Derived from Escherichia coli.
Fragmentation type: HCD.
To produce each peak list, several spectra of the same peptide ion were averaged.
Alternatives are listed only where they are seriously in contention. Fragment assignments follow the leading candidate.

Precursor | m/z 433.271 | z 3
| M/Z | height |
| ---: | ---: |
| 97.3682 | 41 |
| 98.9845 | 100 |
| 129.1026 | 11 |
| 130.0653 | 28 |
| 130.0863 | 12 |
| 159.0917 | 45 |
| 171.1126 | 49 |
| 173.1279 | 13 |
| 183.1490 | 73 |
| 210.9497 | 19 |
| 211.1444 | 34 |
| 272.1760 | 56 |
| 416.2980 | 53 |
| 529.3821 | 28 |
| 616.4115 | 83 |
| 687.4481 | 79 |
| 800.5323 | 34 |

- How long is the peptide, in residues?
  It has 11 residues.

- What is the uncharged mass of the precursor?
  The expression (m/z − 1.00728) × 3 evaluates to 1296.791 Da.

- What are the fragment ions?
  y3 +IRK = 416.2980 | y4 +L = 529.3821 | y5 +S = 616.4115 | y6 +A = 687.4481 | y7 +L = 800.5323 | y1-H2O = 129.1026 | y1-NH3 = 130.0863 | a2 = 171.1126 | internal PL-CO = 183.1490 | internal PL = 211.1444 | immonium W = 159.0917

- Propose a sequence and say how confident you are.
  TPLWLASLIRK (prob. 0.99)

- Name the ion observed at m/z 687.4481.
  m/z 687.4481 corresponds to y6, i.e. the last 6 residues (ASLIRK), charge 1+.

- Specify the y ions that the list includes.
  y3, y4, y5, y6 and y7.